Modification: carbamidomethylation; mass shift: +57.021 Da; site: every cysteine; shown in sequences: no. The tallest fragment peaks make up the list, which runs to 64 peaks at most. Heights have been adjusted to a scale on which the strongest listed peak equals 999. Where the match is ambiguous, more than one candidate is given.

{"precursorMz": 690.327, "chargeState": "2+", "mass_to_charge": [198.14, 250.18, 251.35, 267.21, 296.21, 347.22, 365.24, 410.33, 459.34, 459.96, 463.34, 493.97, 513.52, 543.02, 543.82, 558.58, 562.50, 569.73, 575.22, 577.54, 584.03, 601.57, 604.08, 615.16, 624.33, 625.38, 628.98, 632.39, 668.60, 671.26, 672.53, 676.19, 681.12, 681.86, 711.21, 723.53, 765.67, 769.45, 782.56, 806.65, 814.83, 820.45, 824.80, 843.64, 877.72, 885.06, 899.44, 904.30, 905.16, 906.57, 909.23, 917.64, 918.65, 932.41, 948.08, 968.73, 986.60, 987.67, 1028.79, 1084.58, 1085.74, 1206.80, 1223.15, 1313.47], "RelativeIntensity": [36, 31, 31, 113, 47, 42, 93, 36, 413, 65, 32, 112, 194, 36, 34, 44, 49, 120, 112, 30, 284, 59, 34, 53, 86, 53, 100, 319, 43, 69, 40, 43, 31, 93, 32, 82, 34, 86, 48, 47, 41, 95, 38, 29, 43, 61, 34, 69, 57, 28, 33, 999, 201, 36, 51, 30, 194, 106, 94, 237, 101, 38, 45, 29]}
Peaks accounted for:
- 513.52: y5
- 723.53: y7 +PL
- 820.45: y8 +P
- 917.64: y9 +P
- 459.34: y9(2+)
- 1084.58: y10 +S[Phospho]
- 296.21: b2 +S[Phospho]K
- 986.60: y10-98
- 493.97: y10-98(2+)
- 198.14: b2-98
- 365.24: b3-98
- 769.45: b7-98
- 918.65: y9 M+1
- 987.67: y10-98 M+1
- 1085.74: y10 M+1
ID: S[Phospho]KS[Phospho]PPPLPVAAR, very likely
Modifications: phosphorylation on S1 and phosphorylation on S3
Elemental formula: C55H96N16O21P2
Calculated mass: 1378.6411 Da
Intensity explained: 50%
Bonds covered: 5 of 11
Measured neutral mass: 1378.639 Da
Stretches of unproven order: S1-K2, P6-L7, P8-R12

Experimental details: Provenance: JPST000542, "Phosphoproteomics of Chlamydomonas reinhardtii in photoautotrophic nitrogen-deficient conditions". Recorded for this sample: organism: Chlamydomonas reinhardtii; material: cells; genotype: tar1-1 mutant; medium: photoautotrophic, nitrogen-deficient, air with 5% CO2. Enzyme: trypsin. The mass spectrometer used for acquisition was LTQ Orbitrap. Fragment m/z values are accurate only to about 0.5.